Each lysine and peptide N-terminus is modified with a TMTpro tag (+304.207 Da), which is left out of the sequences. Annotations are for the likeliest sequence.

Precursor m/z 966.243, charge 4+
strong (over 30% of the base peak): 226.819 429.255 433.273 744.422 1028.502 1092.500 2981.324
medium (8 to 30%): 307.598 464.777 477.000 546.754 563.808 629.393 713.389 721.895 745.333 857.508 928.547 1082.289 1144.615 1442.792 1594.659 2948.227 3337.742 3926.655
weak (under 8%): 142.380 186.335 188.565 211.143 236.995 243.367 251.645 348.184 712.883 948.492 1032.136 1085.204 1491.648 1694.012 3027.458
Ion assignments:
| m/z | ion |
|---|---|
| 1092.500 | y9 |
| 546.754 | y9(2+) |
| 433.273 | b1 +Q |
| 629.393 | b3 +PV |
| 744.422 | b4 +D |
| 857.508 | b5 +I |
| 928.547 | b6 +A |
| 1144.615 | b8 +TD |
| 1442.792 | b11 +LNA |
| 1028.502 | y9-CH4SO |
Putative peptide: QPVDIATDLNAPILGLYGGQDNSIPQESVETM(+15.99)R, fairly high, 90%
Mods: oxidation on M32
Chemical formula: C160[13C]7H270N42[15N]2O58S
Observed mass: 3860.943 Da

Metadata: Protein cleavage by trypsin. Instrument | Orbitrap Fusion Lumos.